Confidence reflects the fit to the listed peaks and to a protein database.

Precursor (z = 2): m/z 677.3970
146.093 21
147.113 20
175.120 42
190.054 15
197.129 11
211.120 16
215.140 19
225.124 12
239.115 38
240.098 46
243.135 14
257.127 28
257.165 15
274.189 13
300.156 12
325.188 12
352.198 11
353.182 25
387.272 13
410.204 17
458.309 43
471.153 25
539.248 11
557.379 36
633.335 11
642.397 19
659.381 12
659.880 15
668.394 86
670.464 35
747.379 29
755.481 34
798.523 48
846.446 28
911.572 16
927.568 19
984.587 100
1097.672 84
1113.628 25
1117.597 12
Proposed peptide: QQLGEQLVALVR, 0.99
Modified residues: none | Formula: C59H104N18O18 | Mass error: +1.4 ppm | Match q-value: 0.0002 | Precursor neutral mass: 1352.779 Da | Stretches of unproven order: none
Identified fragments: 175.12 -> y1; 274.19 -> y2; 387.27 -> y3; 458.31 -> y4; 557.38 -> y5; 670.46 -> y6; 798.52 -> y7; 927.57 -> y8; 984.59 -> y9; 1097.67 -> y10; 257.13 -> b2; 239.12 -> b2-18; 240.10 -> b2-17; 352.20 -> b3-18; 353.18 -> b3-17; 410.20 -> b4-17; 539.25 -> b5-17; 668.39 -> parent-18^2+; 300.16 -> LGE internal

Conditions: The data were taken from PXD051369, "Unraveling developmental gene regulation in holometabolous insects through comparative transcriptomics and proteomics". The sample originates from Bombyx mori. Sample details: material: whole animal; time: pupa, day 3 post-pupation; stage: pupa. Proteins were cut into peptides with trypsin. Run on Orbitrap Exploris 480, fragmented with HCD.